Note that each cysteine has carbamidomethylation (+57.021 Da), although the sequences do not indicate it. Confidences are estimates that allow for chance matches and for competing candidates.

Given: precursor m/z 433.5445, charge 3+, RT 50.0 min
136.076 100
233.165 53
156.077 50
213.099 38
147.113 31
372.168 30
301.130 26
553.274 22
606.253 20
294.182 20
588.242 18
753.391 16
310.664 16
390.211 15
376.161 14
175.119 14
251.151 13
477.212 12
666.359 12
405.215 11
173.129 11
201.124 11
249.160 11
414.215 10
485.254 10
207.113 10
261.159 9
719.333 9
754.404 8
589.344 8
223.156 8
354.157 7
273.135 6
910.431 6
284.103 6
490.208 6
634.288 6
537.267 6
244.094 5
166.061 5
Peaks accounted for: 147.11 -> y1 +K | 294.18 -> y2 +F | 537.27 -> y4 +NE | 372.17 -> b3 +AYH | 485.25 -> b4 +L | 405.22 -> y3-18 | 634.29 -> y5-17 | 910.43 -> y7-17 | 354.16 -> b3-18 | 207.11 -> a2 | 414.22 -> int YHL | 136.08 -> imm(Y)
Peptide candidates: {"AYHLYNNEFK": "firm, 99%"}
Explained intensity: 36%; Protein match: Cytosolic beta-glucosidase (A0A8R2R4L7); Taxon: Bombyx mori; Residues the ladder does not order: A1-H3, Y5-N6, N7-E8

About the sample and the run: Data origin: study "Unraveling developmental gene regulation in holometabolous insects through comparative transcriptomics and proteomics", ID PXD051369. The biological source of the sample is Bombyx mori. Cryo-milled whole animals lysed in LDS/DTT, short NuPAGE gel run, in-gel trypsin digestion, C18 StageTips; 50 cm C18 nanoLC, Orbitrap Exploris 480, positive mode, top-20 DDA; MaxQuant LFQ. enzyme=trypsin. Instrument: Orbitrap Exploris 480; fragmentation: HCD.